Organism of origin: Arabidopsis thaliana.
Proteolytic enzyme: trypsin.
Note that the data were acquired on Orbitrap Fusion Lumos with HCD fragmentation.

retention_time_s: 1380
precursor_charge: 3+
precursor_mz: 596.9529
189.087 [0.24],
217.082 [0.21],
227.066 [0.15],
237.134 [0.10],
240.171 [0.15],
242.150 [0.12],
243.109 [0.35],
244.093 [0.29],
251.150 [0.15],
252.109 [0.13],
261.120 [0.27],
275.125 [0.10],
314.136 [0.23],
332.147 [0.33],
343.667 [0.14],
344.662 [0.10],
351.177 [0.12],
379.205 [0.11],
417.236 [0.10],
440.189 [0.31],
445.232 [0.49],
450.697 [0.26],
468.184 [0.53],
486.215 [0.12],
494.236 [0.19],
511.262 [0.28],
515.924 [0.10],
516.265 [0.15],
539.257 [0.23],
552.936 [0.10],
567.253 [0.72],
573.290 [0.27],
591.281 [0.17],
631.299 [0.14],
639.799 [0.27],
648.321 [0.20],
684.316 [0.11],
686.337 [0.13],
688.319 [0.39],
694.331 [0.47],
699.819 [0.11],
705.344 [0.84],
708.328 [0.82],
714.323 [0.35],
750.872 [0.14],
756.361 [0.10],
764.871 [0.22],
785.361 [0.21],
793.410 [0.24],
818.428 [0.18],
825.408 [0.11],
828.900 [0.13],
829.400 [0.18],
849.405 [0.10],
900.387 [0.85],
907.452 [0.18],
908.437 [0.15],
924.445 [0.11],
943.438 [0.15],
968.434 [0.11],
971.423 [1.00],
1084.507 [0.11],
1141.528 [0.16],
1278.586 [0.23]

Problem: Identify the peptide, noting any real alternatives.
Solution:
- SENHVFADAIGHHIQN (0.99)

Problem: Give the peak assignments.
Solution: b9 971.423 | b8 900.387 | y6 705.344 | b13²⁺ 708.328 | b5 567.253 | b4 468.184 | y8²⁺ 445.232 | y6-NH3 688.319 | y2-H2O 243.109 | b6 714.323 | int(GHH) 332.147 | a4 440.189 | y2-NH3 244.093 | y4 511.262 | b12²⁺ 639.799 | y2 261.120 | b8²⁺ 450.697 | a2 189.087 | b12 1278.586 | a5 539.257 | b14²⁺ 764.871 | b7 785.361 | b2 217.082 | y5 648.321 | y4-NH3 494.236 | b15²⁺ M+1 829.400 | y7 818.428 | precursor-NH3³⁺ 591.281 | b11 1141.528 | int(HHIQ) 516.265 | int(HI) 251.150 | y5-NH3 631.299 | b15²⁺ 828.900 | int(NH) 252.109 | int(NHV) 351.177 | int(IQ) 242.150 | b9²⁺ 486.215 | b13-NH3²⁺ 699.819 | b10 1084.507 | b14-NH3²⁺ 756.361 | b5-H2O²⁺ 275.125 | y6-NH3²⁺ 344.662 | int(HV) 237.134

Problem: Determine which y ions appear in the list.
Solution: y2, y4, y5, y6, y7 and y8.

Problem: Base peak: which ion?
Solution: Ion: b9. m/z: 971.423. Corresponds to the first 9 residues (SENHVFADA), charge 1+.